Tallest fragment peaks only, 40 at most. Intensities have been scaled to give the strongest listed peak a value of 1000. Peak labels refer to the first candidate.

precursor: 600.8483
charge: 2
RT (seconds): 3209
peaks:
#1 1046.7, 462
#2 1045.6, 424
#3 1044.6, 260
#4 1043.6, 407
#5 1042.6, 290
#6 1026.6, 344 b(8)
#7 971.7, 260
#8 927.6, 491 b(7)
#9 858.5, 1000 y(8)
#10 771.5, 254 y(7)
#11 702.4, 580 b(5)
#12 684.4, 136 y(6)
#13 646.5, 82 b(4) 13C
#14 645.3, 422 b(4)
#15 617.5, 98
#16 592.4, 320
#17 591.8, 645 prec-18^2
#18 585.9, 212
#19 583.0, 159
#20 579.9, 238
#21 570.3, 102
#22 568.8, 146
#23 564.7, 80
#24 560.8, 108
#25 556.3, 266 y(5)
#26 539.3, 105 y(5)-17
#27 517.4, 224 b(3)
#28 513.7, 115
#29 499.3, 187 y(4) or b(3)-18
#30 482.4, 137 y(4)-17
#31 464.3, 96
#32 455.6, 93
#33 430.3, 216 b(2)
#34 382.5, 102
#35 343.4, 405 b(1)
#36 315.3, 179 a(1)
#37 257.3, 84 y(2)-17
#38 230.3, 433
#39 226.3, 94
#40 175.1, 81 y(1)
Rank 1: (+229.16)-LSSQGPQVR
P(correct): 99%
Modifications: a TMT 6/10/11-plex tag on the N-terminus; Molecular formula: C48[13C]4H90N15[15N]O16; Monoisotopic mass: 1199.6825 Da; Precursor error: -0.4 ppm; Cleavages seen: 7 of 8; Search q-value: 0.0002; Organism: Paratrimastix pyriformis; Precursor neutral mass: 1199.682 Da

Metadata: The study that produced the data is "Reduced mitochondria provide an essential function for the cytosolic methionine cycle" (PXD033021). Derived from Paratrimastix pyriformis. Sample details: material: cells; tmt channels: differential centrifugation subcellular fractions (LOPIT). The protease here was trypsin. Setup: Orbitrap Fusion, CID. The fragment scans are low resolution (about ±0.5 m/z).